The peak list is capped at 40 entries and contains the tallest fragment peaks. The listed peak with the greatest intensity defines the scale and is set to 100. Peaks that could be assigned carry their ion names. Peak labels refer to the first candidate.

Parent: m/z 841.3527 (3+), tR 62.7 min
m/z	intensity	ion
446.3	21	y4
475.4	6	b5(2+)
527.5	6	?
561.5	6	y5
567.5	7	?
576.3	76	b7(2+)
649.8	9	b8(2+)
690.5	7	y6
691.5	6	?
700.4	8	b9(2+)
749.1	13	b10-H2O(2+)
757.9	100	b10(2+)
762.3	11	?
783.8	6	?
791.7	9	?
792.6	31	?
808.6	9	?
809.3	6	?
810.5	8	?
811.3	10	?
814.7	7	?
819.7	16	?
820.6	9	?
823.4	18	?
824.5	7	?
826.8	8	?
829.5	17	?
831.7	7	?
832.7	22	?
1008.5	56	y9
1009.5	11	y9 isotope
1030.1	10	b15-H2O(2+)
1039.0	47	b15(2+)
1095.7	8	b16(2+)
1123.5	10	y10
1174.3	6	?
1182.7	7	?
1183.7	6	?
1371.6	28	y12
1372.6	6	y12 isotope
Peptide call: (tmt)-RC(cam)NC(cam)ESDFTDGTC(cam)EDLTGR
Reliability: very strong
Calculated mass: 2521.0471 Da
Error: -4.3 ppm
Matched intensity: 64%
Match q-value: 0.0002
Protein's organism: Homo sapiens
Measured neutral mass: 2521.036 Da

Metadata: The biological material was derived from Homo sapiens. Cleavage enzyme: trypsin. Mass spectrometer Orbitrap Fusion Lumos, fragmentation CID. Fragments were measured at unit resolution, so match them within 0.5 m/z.